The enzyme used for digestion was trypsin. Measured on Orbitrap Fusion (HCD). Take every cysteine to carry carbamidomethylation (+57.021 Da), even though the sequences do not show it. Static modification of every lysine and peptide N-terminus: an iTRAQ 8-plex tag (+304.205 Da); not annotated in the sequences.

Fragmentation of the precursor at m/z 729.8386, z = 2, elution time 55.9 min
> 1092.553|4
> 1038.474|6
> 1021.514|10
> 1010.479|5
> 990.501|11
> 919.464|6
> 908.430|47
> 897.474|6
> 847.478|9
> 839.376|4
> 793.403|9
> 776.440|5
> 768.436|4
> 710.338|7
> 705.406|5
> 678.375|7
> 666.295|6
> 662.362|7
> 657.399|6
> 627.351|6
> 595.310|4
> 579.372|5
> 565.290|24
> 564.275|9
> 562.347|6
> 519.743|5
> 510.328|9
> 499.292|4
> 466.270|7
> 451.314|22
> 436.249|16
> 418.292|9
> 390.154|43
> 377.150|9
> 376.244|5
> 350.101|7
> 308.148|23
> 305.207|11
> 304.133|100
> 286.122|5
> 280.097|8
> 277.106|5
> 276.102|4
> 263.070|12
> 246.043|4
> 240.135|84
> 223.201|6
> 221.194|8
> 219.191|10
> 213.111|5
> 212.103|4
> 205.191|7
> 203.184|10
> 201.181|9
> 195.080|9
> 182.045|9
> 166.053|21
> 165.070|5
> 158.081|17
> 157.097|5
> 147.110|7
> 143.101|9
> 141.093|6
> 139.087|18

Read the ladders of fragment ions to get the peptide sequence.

A precursor at m/z 729.8386 with charge 2+ means a neutral mass of 1457.663 Da.

Reading the b ions from the N-terminus, with a proton (1.007) as the start:
b1 436.249: +435.242 = M with the terminal +304.21
b2 565.290: +129.041 = E
b3 678.375: +113.085 = L/I
b4 793.403: +115.028 = D
b5 908.430: +115.027 = D
b6 1021.514: +113.084 = L/I
b7 1092.553: +71.039 = A
From the last b ion to the whole peptide (MH+, less water): 348.11 = a gap of unknown composition

Sequence with mass gaps: MELDDLA[gap 348.11]. Read L as L or I.

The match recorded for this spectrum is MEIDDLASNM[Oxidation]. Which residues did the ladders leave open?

348.11 = SNM[Oxidation] (calculated 348.110)
The whole peptide comes to 1457.668 Da, against 1457.663 measured.

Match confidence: 0.99
Ion assignments:
166.053 → y1+
280.097 → y2+
436.249 → b1+
565.290 → b2+
678.375 → b3+
793.403 → b4+
908.430 → b5+
1021.514 → b6+
1092.553 → b7+
263.070 → y2-NH3+
350.101 → y3-NH3+